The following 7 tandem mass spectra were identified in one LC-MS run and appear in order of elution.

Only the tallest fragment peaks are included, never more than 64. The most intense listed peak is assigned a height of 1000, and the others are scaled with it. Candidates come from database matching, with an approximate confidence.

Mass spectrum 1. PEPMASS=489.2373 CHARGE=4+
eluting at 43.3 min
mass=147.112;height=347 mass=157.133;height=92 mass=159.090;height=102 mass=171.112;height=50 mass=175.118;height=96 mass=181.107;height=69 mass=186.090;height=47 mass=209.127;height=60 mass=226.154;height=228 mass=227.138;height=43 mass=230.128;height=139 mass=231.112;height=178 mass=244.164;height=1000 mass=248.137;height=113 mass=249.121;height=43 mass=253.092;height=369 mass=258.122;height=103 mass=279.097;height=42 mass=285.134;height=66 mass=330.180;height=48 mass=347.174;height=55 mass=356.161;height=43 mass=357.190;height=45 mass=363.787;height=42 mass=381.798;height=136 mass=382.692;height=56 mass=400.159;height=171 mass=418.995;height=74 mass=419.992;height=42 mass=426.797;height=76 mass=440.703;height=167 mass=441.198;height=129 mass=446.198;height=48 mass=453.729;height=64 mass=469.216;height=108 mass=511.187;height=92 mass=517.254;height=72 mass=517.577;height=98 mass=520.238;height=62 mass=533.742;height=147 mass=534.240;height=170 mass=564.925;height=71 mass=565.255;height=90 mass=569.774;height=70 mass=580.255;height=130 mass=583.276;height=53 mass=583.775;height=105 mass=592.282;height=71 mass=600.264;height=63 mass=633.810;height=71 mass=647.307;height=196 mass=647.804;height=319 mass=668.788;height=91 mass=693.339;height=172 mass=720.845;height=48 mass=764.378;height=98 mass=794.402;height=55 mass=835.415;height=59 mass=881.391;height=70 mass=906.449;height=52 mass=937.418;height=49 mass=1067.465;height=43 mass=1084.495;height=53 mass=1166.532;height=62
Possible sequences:
- QFVHDRDWVQFHDPK: 90%
PTMs: none
Calculated mass: 1952.9282 Da
Bonds covered: 4 of 14
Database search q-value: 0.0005
Neutral mass: 1952.920 Da
Marked peaks:
| m/z | ion |
|---|---|
| 147.112 | y1+ |
| 159.090 | imm W |
| 226.154 | y2-H2O+ |
| 227.138 | y2-NH3+ |
| 244.164 | y2+ |
| 248.137 | a2+ |
| 253.092 | HD internal |
| 258.122 | b2-H2O+ |
| 285.134 | FH internal |
| 357.190 | b3-H2O+ |
| 400.159 | FHD internal |
| 440.703 | b7-H2O++ |
| 441.198 | b7-NH3++ |
| 533.742 | b8-H2O++ |
| 534.240 | b8-NH3++ |
| 583.276 | b9-H2O++ |
| 583.775 | b9-NH3++ |
| 592.282 | b9++ |
| 647.307 | b10-H2O++ |
| 647.804 | b10-NH3++ |
| 720.845 | b11-H2O++ |
| 881.391 | b7-NH3+ |
| 1067.465 | b8-NH3+ |
| 1084.495 | b8+ |
| 1166.532 | b9-NH3+ |

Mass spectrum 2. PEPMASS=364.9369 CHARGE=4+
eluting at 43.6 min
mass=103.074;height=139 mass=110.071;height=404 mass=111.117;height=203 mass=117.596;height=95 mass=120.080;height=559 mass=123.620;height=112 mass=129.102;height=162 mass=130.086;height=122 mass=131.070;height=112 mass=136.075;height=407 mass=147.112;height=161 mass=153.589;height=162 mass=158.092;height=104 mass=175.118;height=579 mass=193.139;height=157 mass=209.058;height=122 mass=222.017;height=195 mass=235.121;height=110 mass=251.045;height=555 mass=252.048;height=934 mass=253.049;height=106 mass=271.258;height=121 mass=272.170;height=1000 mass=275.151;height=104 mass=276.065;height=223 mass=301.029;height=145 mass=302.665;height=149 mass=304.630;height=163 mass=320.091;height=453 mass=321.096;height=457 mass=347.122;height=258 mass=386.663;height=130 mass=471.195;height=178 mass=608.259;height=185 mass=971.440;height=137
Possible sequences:
- GHEFHYSTLIPR: 90%
PTMs: none
Calculated mass: 1455.7259 Da
Bonds covered: 4 of 11
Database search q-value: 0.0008
Neutral mass: 1455.718 Da
Marked peaks:
| m/z | ion |
|---|---|
| 110.071 | imm H |
| 120.080 | imm F |
| 136.075 | imm Y |
| 158.092 | y1-NH3+ |
| 175.118 | y1+ |
| 272.170 | y2+ |
| 304.630 | b5++ |
| 471.195 | b4+ |
| 608.259 | b5+ |

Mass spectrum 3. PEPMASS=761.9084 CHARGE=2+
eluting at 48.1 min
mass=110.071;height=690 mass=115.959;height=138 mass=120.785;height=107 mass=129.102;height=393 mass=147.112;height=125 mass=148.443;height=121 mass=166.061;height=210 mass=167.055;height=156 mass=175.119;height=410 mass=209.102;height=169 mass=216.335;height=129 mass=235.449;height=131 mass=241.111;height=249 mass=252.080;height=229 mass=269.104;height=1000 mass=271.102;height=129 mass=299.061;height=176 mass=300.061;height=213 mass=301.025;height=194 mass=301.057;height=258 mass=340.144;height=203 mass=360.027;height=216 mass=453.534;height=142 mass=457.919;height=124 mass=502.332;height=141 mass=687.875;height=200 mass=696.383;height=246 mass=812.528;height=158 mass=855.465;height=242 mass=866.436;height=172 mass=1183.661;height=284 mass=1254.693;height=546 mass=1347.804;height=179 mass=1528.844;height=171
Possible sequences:
- MHANEQLNAIIIR: 90%
PTMs: none
Calculated mass: 1521.8086 Da
Bonds covered: 5 of 12
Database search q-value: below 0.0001
Neutral mass: 1521.802 Da
Marked peaks:
| m/z | ion |
|---|---|
| 110.071 | imm H |
| 175.119 | y1+ |
| 209.102 | HA internal |
| 241.111 | a2+ |
| 269.104 | b2+ |
| 340.144 | b3+ |
| 687.875 | y12-NH3++ |
| 696.383 | y12++ |
| 812.528 | y7+ |
| 1183.661 | y10+ |
| 1254.693 | y11+ |

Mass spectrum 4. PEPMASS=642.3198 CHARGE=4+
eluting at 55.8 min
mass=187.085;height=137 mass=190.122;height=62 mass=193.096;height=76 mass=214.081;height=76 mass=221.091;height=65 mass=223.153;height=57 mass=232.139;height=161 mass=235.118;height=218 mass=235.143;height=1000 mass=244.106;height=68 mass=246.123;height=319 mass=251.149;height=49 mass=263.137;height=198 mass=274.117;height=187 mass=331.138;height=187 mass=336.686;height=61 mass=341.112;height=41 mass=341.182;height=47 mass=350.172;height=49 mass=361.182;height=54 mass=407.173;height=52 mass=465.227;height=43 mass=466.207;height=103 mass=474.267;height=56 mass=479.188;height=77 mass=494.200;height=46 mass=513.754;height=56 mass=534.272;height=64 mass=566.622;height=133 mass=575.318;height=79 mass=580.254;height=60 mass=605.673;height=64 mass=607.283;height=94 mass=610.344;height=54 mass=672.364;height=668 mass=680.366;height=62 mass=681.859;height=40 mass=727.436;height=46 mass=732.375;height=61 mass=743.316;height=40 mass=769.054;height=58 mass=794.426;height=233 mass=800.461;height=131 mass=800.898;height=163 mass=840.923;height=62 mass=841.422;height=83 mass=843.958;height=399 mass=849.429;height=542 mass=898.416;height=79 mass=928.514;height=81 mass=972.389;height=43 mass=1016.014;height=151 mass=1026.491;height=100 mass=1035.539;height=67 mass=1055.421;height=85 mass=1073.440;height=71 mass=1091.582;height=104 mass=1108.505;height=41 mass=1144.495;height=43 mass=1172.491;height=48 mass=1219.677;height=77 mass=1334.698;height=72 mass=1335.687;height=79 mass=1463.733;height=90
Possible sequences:
- YVSWGYLPHEDKYQKPTIEGR: 99%
PTMs: none
Calculated mass: 2565.2652 Da
Bonds covered: 16 of 20
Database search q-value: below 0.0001
Neutral mass: 2565.250 Da
Marked peaks:
| m/z | ion |
|---|---|
| 193.096 | GY-CO internal |
| 221.091 | GY internal |
| 232.139 | y2+ |
| 235.118 | PH internal |
| 235.143 | a2+ |
| 244.106 | WG internal |
| 246.123 | SW-CO internal |
| 263.137 | b2+ |
| 274.117 | SW internal |
| 331.138 | SWG internal |
| 336.686 | y6++ |
| 350.172 | b3+ |
| 361.182 | y3+ |
| 474.267 | y4+ |
| 479.188 | PHED internal |
| 494.200 | SWGY internal |
| 534.272 | y13+++ |
| 566.622 | y14+++ |
| 575.318 | y5+ |
| 607.283 | PHEDK internal |
| 610.344 | y10++ |
| 672.364 | y6+ |
| 732.375 | y12++ |
| 800.461 | y7+ |
| 800.898 | y13++ |
| 840.923 | y14-NH3++ |
| 841.422 | y14-NH3++ M+1 |
| 849.429 | y14++ |
| 928.514 | y8+ |
| 1016.014 | y17++ |
| 1091.582 | y9+ |
| 1219.677 | y10+ |
| 1334.698 | y11+ |
| 1463.733 | y12+ |

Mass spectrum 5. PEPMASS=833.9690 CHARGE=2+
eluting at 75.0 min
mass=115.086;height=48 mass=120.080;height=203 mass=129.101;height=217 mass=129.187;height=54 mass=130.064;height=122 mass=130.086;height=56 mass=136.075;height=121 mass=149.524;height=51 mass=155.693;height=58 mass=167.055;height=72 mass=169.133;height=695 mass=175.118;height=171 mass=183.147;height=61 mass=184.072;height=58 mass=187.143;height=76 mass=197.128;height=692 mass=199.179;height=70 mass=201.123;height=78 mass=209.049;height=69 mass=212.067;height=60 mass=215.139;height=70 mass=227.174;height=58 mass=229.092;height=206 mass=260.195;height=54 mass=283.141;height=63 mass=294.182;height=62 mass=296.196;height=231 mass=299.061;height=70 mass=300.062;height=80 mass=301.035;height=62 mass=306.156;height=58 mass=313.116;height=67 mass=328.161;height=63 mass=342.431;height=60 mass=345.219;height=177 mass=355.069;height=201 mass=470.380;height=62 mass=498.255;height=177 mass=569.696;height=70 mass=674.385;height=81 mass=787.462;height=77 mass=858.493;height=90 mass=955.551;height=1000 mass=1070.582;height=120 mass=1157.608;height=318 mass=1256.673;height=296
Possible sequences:
- LTPVVSDPALLTDVAR: 99%
PTMs: none
Calculated mass: 1665.9301 Da
Bonds covered: 10 of 15
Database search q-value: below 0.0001
Neutral mass: 1665.923 Da
Marked peaks:
| m/z | ion |
|---|---|
| 175.118 | y1+ |
| 187.143 | a2+ |
| 197.128 | b2-H2O+ |
| 199.179 | LL-CO internal |
| 215.139 | b2+ |
| 227.174 | LL internal |
| 294.182 | b3-H2O+ |
| 296.196 | PVV internal |
| 345.219 | y3+ |
| 498.255 | PVVSD internal |
| 674.385 | y6+ |
| 787.462 | y7+ |
| 858.493 | y8+ |
| 955.551 | y9+ |
| 1070.582 | y10+ |
| 1157.608 | y11+ |
| 1256.673 | y12+ |

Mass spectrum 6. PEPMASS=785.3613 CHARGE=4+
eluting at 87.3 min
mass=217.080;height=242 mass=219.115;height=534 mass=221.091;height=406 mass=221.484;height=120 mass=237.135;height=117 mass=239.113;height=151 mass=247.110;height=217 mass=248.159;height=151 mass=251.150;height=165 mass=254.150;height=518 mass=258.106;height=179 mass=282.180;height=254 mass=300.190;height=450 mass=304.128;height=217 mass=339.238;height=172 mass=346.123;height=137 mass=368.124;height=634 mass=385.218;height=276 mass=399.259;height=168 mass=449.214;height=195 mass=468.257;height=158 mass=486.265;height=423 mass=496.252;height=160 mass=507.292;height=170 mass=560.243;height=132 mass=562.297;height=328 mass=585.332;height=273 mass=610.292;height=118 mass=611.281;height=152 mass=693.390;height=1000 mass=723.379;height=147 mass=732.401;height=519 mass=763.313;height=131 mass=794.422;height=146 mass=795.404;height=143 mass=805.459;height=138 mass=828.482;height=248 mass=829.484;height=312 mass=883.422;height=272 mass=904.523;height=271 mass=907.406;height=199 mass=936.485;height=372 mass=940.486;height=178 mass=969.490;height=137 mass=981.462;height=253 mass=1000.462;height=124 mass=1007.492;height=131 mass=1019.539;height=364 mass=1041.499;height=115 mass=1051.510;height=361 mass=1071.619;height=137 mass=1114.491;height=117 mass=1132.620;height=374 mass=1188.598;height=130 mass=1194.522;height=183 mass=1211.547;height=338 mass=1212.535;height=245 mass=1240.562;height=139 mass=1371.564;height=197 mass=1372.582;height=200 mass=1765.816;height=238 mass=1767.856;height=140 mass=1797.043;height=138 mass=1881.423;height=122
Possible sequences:
- GYM[+15.9949]VSEEPDVHLPLALC[+57.0215]C[+57.0215]DGFFVTHTK: 90%
PTMs: oxidation on M3, carbamidomethylation on C17 and carbamidomethylation on C18
Calculated mass: 3137.4297 Da
Bonds covered: 12 of 26
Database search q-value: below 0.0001
Neutral mass: 3137.416 Da
Marked peaks:
| m/z | ion |
|---|---|
| 221.091 | b2+ |
| 248.159 | y2+ |
| 282.180 | PLA internal |
| 304.128 | b3-CH4SO+ |
| 346.123 | SEE internal |
| 368.124 | b3+ |
| 385.218 | y3+ |
| 449.214 | PDVH internal |
| 468.257 | y4-H2O+ |
| 486.265 | y4+ |
| 562.297 | PDVHL internal |
| 585.332 | y5+ |
| 732.401 | y6+ |
| 883.422 | y15++ |
| 936.485 | y8+ |
| 1051.510 | y9+ |
| 1194.522 | y10-NH3+ |
| 1211.547 | y10+ |
| 1371.564 | y11+ |
| 1765.816 | y15+ |
| 1767.856 | b16+ |

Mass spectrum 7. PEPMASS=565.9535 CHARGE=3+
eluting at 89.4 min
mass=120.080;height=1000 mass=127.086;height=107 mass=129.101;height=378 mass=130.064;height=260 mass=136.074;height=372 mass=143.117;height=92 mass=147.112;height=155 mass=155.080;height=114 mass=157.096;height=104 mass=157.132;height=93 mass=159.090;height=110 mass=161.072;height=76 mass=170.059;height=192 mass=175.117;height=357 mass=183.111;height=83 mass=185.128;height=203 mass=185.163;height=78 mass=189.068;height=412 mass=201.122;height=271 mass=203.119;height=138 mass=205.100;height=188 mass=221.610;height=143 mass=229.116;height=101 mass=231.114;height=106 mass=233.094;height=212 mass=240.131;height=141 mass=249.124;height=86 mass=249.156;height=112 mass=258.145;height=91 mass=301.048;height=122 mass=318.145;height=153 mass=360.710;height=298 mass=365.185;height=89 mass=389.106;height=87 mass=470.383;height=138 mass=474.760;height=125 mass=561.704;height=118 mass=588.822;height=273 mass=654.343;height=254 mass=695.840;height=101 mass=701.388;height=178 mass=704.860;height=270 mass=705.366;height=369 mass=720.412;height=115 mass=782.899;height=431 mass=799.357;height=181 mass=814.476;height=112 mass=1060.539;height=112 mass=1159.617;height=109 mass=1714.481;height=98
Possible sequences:
- MGVTMVELDELFRR: 99%
PTMs: none
Calculated mass: 1694.8484 Da
Bonds covered: 8 of 13
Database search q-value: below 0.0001
Neutral mass: 1694.839 Da
Marked peaks:
| m/z | ion |
|---|---|
| 120.080 | imm F |
| 129.101 | GV-CO internal |
| 157.096 | GV internal |
| 161.072 | a2+ |
| 175.117 | y1+ |
| 183.111 | VT-H2O internal |
| 189.068 | b2+ |
| 201.122 | VT internal |
| 203.119 | MV-CO internal |
| 205.100 | TM-CO internal |
| 229.116 | VE internal |
| 231.114 | MV internal |
| 233.094 | TM internal |
| 240.131 | GVT-H2O internal |
| 258.145 | GVT internal |
| 360.710 | y5++ |
| 474.760 | y7++ |
| 588.822 | y9++ |
| 654.343 | y10++ |
| 704.860 | y11++ |
| 705.366 | y11++ M+1 |
| 720.412 | y5+ |
| 782.899 | y13++ |
| 1060.539 | y8-NH3+ |
| 1159.617 | y9-NH3+ |

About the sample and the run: Source species: Nitrospira moscoviensis. Conditions of this sample: run type: fraction series; strain: M-1; genome: NZ_CP011801.1; material: cells; medium: NOB mineral salts medium with nitrite; setting: membrane bioreactor, steady state; extract: soluble protein fraction, high pH reversed-phase fractionated; fraction: high pH fraction 6. The protease used was trypsin. The mass spectrometer was Q Exactive.